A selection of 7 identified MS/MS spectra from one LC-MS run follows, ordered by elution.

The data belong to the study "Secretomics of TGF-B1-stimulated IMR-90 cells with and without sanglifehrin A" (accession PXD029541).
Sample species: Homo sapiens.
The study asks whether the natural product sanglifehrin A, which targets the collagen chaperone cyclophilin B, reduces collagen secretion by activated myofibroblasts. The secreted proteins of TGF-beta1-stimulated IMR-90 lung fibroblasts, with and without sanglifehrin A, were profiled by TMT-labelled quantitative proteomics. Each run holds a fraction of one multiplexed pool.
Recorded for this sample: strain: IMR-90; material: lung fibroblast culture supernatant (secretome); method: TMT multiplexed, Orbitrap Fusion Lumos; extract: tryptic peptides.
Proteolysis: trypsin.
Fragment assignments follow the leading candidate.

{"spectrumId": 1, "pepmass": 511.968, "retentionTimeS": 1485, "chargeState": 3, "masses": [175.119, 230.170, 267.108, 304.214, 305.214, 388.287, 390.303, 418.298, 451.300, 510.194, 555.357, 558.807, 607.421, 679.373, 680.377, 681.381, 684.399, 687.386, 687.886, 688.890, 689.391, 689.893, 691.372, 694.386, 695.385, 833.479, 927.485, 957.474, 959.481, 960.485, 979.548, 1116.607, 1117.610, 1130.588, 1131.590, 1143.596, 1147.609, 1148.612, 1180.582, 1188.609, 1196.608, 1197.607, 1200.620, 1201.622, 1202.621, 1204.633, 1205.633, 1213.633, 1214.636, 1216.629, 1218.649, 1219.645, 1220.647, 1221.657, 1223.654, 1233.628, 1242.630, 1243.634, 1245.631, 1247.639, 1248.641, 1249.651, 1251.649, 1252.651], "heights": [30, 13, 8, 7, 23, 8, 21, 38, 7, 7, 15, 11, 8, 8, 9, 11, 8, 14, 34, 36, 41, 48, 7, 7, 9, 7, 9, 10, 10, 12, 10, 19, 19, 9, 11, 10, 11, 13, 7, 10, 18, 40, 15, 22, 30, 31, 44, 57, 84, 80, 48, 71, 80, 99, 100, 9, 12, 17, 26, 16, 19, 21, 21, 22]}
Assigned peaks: [(175.119, "y1"), (607.421, "y2"), (304.214, "y2(2+)"), (979.548, "y5"), (1116.607, "y6"), (558.807, "y6(2+)"), (418.298, "b1"), (555.357, "b2"), (684.399, "b3"), (927.485, "b5"), (833.479, "y4-NH3"), (390.303, "a1"), (305.214, "tag ion"), (1117.610, "y6 M+1")]
Putative peptide: [TMTpro]-IHENEK[TMTpro]R [strong, 90%]
Modified residues: a TMTpro tag on the N-terminus and a TMTpro tag on K6 | Neutral mass: 1532.882 Da | Order not shown by the fragments: N4-E5

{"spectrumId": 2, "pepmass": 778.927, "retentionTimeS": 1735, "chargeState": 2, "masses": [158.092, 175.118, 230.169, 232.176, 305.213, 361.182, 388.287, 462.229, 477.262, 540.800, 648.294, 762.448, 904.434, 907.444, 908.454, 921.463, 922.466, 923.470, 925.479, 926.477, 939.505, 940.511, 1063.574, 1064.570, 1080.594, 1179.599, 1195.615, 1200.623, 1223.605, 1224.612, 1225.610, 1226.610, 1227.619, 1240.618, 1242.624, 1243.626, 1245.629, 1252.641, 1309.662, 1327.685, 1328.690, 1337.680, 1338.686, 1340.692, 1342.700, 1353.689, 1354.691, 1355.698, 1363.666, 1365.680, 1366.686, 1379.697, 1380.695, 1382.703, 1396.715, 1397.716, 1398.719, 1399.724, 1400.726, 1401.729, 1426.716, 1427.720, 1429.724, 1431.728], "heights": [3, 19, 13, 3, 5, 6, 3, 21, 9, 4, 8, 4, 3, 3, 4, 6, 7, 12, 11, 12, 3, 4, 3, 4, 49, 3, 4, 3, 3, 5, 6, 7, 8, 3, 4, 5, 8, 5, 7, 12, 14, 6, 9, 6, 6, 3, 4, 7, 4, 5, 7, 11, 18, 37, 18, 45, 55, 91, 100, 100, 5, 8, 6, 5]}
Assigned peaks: [(175.118, "y1"), (361.182, "y3"), (462.229, "y4"), (648.294, "y6"), (1080.594, "y7"), (540.800, "y7(2+)"), (1195.615, "y8"), (477.262, "b2"), (158.092, "y1-NH3"), (1063.574, "y7-NH3"), (305.213, "tag ion"), (1064.570, "y7-NH3 M+1")]
Putative peptide: [TMTpro]-GDK[TMTpro]GETGER [strong, 90%]
Modified residues: a TMTpro tag on the N-terminus and a TMTpro tag on K3 | Neutral mass: 1555.839 Da | Order not shown by the fragments: G4-E5, G7-E8

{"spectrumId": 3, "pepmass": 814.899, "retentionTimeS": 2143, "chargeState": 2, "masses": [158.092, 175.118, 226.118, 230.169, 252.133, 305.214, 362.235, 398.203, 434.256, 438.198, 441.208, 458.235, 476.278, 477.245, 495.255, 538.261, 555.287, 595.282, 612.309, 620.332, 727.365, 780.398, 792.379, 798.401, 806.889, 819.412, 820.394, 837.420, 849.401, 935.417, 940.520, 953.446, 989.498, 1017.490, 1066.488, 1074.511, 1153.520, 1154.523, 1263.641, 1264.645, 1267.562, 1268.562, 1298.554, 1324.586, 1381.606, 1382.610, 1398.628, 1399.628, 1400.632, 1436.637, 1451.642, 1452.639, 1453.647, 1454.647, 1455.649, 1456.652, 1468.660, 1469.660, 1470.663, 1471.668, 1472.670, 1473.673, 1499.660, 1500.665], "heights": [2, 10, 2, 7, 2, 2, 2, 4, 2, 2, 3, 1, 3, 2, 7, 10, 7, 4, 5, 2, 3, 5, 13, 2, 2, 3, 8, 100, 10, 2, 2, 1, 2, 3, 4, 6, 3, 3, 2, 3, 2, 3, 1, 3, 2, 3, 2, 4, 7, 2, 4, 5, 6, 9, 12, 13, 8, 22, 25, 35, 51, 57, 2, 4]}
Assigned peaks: [(175.118, "y1"), (458.235, "y4"), (555.287, "y5"), (612.309, "y6"), (780.398, "y8"), (837.420, "y9"), (1066.488, "y12"), (1153.520, "y13"), (1267.562, "y14"), (362.235, "b1"), (476.278, "b2"), (620.332, "b4"), (792.379, "b6"), (849.401, "b7"), (1017.490, "b9"), (1074.511, "b10"), (158.092, "y1-NH3"), (441.208, "y4-NH3"), (538.261, "y5-NH3"), (595.282, "y6-NH3"), (819.412, "y9-H2O"), (820.394, "y9-NH3"), (935.417, "y10-NH3"), (989.498, "a9"), (226.118, "int(GPA)"), (252.133, "int(GPP)"), (477.245, "int(PAGPPG)"), (305.214, "tag ion"), (1154.523, "y13 M+1"), (1268.562, "y14 M+1")]
Putative peptide: [TMTpro]-GNSGGDGPAGPPGER [very strong, 99%]
Modified residues: a TMTpro tag on the N-terminus | Neutral mass: 1627.783 Da | Order not shown by the fragments: G5-D6, P8-A9, P12-E14

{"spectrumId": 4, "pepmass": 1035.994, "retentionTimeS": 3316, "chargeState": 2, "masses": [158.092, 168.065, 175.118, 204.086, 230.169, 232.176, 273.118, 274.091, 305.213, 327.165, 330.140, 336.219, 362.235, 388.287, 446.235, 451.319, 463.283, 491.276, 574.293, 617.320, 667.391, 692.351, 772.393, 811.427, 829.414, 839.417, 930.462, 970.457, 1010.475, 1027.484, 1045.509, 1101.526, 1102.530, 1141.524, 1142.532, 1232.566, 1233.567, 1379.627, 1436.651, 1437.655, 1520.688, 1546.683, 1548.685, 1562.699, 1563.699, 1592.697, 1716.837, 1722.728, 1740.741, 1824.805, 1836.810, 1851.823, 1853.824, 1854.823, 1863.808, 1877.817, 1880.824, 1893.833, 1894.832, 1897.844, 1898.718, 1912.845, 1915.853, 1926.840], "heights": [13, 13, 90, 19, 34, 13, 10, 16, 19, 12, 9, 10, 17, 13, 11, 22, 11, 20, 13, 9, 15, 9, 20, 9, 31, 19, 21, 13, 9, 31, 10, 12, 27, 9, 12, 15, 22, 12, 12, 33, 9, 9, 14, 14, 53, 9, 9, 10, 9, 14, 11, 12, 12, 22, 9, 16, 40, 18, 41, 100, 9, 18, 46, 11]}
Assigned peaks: [(175.118, "y1"), (446.235, "y4"), (574.293, "y6"), (772.393, "y8"), (829.414, "y9"), (930.462, "y10"), (1101.526, "y12"), (362.235, "b1"), (491.276, "b2"), (970.457, "b6"), (1027.484, "b7"), (1141.524, "b8"), (158.092, "y1-NH3"), (273.118, "y2-NH3"), (330.140, "y3-NH3"), (1562.699, "y16-H2O"), (1379.627, "b11-NH3"), (463.283, "a2"), (327.165, "int(PTGA)"), (305.213, "tag ion"), (1142.532, "b8 M+1")]
Putative peptide: [TMTpro]-GEQGFM[Oxidation]GNTGPTGAVGDR [very strong, 99%]
Modified residues: a TMTpro tag on the N-terminus and oxidation on M6 | Neutral mass: 2069.973 Da | Order not shown by the fragments: Q3-M6, P11-T12, G13-A14, V15-D17

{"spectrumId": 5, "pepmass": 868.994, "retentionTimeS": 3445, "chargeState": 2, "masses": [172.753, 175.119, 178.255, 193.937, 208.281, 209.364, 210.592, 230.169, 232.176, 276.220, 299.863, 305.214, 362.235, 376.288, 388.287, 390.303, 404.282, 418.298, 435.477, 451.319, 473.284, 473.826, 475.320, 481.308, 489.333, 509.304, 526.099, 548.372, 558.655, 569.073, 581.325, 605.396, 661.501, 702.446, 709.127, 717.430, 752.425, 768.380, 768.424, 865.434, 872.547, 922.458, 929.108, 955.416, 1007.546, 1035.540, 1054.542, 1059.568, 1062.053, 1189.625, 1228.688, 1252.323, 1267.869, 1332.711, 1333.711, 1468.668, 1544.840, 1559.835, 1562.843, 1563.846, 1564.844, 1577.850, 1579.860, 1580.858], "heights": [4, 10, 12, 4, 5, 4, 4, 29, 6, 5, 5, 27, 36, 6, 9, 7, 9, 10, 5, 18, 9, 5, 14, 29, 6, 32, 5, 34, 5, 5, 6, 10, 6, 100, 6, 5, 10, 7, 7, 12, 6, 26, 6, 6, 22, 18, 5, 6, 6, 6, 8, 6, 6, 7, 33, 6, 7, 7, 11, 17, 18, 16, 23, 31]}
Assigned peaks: [(451.319, "y1"), (548.372, "y2"), (605.396, "y3"), (702.446, "y4"), (872.547, "y6"), (1228.688, "y10"), (362.235, "b1"), (509.304, "b2"), (865.434, "b6"), (922.458, "b7"), (1035.540, "b8"), (1189.625, "b10"), (481.308, "a2"), (1007.546, "a8"), (305.214, "tag ion")]
Putative peptide: [TMTpro]-GFPGSDGLPGPK[TMTpro] [very strong, 99%]
Modified residues: a TMTpro tag on the N-terminus and a TMTpro tag on K12 | Neutral mass: 1735.973 Da | Order not shown by the fragments: P3-D6

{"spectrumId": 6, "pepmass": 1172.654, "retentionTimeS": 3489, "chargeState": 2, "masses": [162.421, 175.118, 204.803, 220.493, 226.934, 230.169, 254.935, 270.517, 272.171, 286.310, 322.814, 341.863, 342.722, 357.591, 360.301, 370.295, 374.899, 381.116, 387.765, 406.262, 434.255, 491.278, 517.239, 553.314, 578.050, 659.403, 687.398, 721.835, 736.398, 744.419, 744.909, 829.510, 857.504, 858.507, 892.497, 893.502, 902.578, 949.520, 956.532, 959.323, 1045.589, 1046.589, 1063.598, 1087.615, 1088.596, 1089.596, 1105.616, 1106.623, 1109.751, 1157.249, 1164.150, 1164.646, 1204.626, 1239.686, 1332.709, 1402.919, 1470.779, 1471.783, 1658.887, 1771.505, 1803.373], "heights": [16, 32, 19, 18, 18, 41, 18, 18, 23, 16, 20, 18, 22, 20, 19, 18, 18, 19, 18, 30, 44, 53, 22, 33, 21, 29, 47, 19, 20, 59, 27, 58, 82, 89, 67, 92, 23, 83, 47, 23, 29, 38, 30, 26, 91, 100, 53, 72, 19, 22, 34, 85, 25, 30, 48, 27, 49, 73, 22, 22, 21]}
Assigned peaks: [(175.118, "y1"), (892.497, "y10"), (1105.616, "y12"), (553.314, "y12(2+)"), (434.255, "b1"), (491.278, "b2"), (687.398, "b4"), (744.419, "b5"), (857.504, "b6"), (1239.686, "b10"), (1088.596, "y12-NH3"), (1470.779, "y16-NH3"), (406.262, "a1"), (659.403, "a4"), (829.510, "a6"), (1164.150, "p-NH3(2+)"), (858.507, "b6 M+1"), (1089.596, "y12-NH3 M+1"), (1106.623, "y12 M+1"), (1164.646, "p-NH3(2+) M+1"), (1471.783, "y16-NH3 M+1")]
Putative peptide: [TMTpro]-EGPVGLPGIDGRPGPIGPAGAR [strong, 90%]
Modified residues: a TMTpro tag on the N-terminus | Neutral mass: 2343.293 Da | Order not shown by the fragments: P3-V4, P7-D10, G11-R12, P13-A21

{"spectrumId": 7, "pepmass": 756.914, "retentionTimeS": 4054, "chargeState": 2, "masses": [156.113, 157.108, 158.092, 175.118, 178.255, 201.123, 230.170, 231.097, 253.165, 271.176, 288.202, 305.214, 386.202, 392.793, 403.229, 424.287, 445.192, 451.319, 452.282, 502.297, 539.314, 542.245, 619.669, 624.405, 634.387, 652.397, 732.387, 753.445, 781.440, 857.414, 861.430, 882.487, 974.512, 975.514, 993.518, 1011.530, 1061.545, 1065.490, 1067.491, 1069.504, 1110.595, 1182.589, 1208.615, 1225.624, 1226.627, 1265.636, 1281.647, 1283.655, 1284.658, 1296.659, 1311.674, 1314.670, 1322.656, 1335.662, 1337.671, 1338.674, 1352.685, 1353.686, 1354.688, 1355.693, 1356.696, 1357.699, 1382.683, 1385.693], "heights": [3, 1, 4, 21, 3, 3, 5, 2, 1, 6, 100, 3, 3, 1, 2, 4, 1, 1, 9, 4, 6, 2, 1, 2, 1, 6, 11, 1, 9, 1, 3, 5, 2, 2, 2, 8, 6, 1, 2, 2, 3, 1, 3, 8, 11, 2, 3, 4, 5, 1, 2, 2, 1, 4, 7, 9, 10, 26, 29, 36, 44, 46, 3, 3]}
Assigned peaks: [(175.118, "y1"), (288.202, "y2"), (403.229, "y3"), (502.297, "y4"), (732.387, "y6"), (861.430, "y7"), (974.512, "y8"), (1061.545, "y9"), (452.282, "b1"), (539.314, "b2"), (652.397, "b3"), (781.440, "b4"), (882.487, "b5"), (1011.530, "b6"), (1110.595, "b7"), (1225.624, "b8"), (157.108, "y1-H2O"), (158.092, "y1-NH3"), (271.176, "y2-NH3"), (386.202, "y3-NH3"), (634.387, "b3-H2O"), (993.518, "b6-H2O"), (424.287, "a1"), (624.405, "a3"), (753.445, "a4"), (201.123, "int(SL)"), (231.097, "int(ET)"), (445.192, "int(TEVD)"), (305.214, "tag ion"), (975.514, "y8 M+1"), (1226.627, "b8 M+1")]
Putative peptide: [TMTpro]-FSLETEVDLR [very strong, 99%]
Modified residues: a TMTpro tag on the N-terminus | Neutral mass: 1511.813 Da | Order not shown by the fragments: none